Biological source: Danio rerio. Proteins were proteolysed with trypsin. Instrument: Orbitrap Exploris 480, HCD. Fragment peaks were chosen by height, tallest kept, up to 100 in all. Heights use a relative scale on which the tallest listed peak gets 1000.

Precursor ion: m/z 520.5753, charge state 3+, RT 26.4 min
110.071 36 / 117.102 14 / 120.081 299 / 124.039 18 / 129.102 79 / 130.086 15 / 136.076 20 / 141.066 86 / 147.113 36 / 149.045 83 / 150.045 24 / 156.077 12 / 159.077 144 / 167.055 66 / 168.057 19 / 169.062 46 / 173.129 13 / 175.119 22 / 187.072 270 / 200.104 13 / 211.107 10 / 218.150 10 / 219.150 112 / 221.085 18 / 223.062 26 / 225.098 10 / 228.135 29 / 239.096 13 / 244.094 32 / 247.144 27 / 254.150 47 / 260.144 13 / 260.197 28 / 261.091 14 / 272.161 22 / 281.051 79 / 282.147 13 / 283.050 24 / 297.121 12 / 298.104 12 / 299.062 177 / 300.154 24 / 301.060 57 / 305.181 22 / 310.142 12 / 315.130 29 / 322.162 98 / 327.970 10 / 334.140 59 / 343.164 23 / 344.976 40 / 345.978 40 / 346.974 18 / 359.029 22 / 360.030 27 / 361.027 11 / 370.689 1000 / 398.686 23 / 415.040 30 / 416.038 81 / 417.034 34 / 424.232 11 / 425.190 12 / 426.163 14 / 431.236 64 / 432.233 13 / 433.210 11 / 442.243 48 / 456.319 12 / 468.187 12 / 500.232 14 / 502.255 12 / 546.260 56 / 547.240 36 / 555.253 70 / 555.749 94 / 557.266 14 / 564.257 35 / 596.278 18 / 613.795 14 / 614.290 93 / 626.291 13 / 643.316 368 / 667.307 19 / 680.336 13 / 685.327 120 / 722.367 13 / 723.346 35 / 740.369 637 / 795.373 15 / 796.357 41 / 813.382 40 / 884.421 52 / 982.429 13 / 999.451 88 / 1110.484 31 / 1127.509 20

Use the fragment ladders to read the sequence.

The neutral mass of the precursor (m/z 520.5753, 3+) is 1558.704 Da.

y series | from C-terminus | start H2O + H+ (19.018):
y1 147.113: +128.095 = K
y2 218.150: +71.037 = A
y3 305.181: +87.031 = S
y4 442.243: +137.062 = H
y5 557.266: +115.023 = D
y6 614.290: +57.024 = G
y7 685.327: +71.037 = A
y8 813.382: +128.055 = Q
y9 884.421: +71.039 = A
y10 999.451: +115.030 = D
y11 1127.509: +128.058 = Q
Between the last y ion and the whole peptide (MH+): 432.20 = a gap, not read here

The b series is read from the N-terminus and starts from a proton (1.007):
b ion 187.072: +186.065 = a gap that may be W, or A + D, or E + G (this step gives no order)
b ion 334.140: +147.068 = F
b ion 433.210: +99.070 = V

So far the sequence reads {186.065}FVQDAQAGDHSAK, with masses in place of the unread parts.

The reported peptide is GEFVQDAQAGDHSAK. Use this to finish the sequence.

186.065: GE, 186.064 by calculation
Its calculated mass is 1558.701 Da, and the precursor gives 1558.704.

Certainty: very high
Peak labels:
147.113	y1+
218.150	y2+
305.181	y3+
442.243	y4+
557.266	y5+
614.290	y6+
685.327	y7+
343.164	y7++
813.382	y8+
884.421	y9+
999.451	y10+
500.232	y10++
1127.509	y11+
564.257	y11++
613.795	y12++
187.072	b2+
334.140	b3+
433.210	b4+
129.102	y1-H2O+
130.086	y1-NH3+
424.232	y4-H2O+
596.278	y6-H2O+
667.307	y7-H2O+
795.373	y8-H2O+
796.357	y8-NH3+
398.686	y8-NH3++
982.429	y10-NH3+
1110.484	y11-NH3+
555.253	y11-H2O++
555.749	y11-NH3++
169.062	b2-H2O+
159.077	a2+
244.094	int AGD
315.130	int QDA
110.071	immonium H
120.081	immonium F